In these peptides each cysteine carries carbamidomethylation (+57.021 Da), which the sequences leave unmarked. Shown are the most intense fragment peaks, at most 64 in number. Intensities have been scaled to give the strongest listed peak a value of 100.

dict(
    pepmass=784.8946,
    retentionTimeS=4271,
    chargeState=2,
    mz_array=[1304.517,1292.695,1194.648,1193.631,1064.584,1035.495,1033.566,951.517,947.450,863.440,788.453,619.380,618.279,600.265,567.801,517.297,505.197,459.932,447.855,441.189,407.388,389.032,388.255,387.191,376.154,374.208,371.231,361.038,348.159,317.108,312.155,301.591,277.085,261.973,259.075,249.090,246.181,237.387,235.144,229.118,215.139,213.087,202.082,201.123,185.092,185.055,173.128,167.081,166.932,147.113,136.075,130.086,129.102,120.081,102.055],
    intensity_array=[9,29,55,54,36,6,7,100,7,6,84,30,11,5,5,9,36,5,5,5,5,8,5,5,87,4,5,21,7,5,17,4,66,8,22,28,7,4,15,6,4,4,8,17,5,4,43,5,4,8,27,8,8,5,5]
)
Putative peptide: M[Oxidation]EVELYGTLEQLK
Reliability: 99%
Alternative assignments: none close
PTMs: oxidation on M1 | Formula: C69H113N15O24S | Bonds covered: 8 of 12 | Source protein: Dynein-1, subspecies f (Dhc98D, Q9VAV5) | Location: 563-575 | Taxon: Drosophila melanogaster | Measured neutral mass: 1567.775 Da | Stretches of unproven order: M1-E2, G7-L9, Q11-L12
What each peak is: 147.11 = y(1); 388.26 = y(3); 517.30 = y(4); 788.45 = y(7); 951.52 = y(8); 1064.58 = y(9); 1193.63 = y(10); 1292.70 = y(11); 277.09 = b(2); 376.15 = b(3); 505.20 = b(4); 618.28 = b(5); 129.10 = y(1)-18; 130.09 = y(1)-17; 371.23 = y(3)-17; 213.09 = b(2)-64; 259.08 = b(2)-18; 312.16 = b(3)-64; 600.27 = b(5)-18; 249.09 = a(2); 348.16 = a(3); 201.12 = EV-28 internal; 215.14 = TL internal; 229.12 = EV internal; 102.06 = immonium E; 136.08 = immonium Y

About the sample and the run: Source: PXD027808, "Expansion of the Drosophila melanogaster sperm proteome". Sample organism: Drosophila melanogaster. The sample: strain: w1118; material: sperm from seminal vesicles; time: 7 days old; medium: cornmeal medium. The protease here was trypsin. The peptides were measured on Q Exactive.